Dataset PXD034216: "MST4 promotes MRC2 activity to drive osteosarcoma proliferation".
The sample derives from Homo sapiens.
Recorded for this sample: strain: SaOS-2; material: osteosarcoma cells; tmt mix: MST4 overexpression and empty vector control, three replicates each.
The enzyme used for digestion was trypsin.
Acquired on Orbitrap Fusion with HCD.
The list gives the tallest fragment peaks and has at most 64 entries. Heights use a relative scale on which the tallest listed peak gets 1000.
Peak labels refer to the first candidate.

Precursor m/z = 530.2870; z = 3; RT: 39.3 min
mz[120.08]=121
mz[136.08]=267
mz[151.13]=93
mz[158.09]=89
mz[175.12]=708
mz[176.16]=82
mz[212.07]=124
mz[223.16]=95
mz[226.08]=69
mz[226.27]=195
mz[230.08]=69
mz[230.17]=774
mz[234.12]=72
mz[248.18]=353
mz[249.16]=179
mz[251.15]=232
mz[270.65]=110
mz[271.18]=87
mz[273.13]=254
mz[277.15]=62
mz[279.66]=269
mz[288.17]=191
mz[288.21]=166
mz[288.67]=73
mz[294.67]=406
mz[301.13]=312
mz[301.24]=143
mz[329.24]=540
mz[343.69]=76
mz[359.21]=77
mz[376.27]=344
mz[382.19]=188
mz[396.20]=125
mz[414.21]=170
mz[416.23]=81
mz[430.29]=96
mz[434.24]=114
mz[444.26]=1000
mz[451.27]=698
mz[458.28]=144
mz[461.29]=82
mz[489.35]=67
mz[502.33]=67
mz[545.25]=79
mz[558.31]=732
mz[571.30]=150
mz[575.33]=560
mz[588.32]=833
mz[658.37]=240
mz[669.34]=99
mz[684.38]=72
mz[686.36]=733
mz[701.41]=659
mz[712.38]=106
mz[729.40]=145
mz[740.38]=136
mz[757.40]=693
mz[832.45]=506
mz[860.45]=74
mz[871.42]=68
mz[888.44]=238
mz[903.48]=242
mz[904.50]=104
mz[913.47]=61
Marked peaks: 136.08 -> imm. Y, 158.09 -> y1-NH3, 175.12 -> y1, 223.16 -> int LH-CO, 230.08 -> int DN, 230.17 -> whole tag, 249.16 -> int YI-CO, 251.15 -> int LH, 271.18 -> y2-NH3, 273.13 -> int HY-CO, 277.15 -> int YI, 294.67 -> y4++, 301.13 -> int HY, 301.24 -> a1, 329.24 -> b1, 382.19 -> int MLH, 414.21 -> int LHY, 434.24 -> y3-NH3, 444.26 -> b2, 451.27 -> y3, 545.25 -> int MLHY, 558.31 -> b3, 571.30 -> y4-NH3, 588.32 -> y4, 658.37 -> a4, 669.34 -> b4-NH3, 684.38 -> y5-NH3, 686.36 -> b4, 701.41 -> y5, 729.40 -> a5, 740.38 -> b5-NH3, 757.40 -> b5, 832.45 -> y6, 860.45 -> a6, 871.42 -> b6-NH3, 888.44 -> b6, 903.48 -> y7
Candidate sequences:
* [TMT6plex]-VDNQAMLHYIR, probability 99%
Mods: a TMT 6/10/11-plex tag on the N-terminus | Formula: C67[13C]4H114N19[15N]O19S | Share of listed intensity explained: 76% | Backbone bonds with an ion: 9 of 10 | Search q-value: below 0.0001 | Neutral mass: 1587.839 Da | Order not fixed by the main ion series: Y9-I10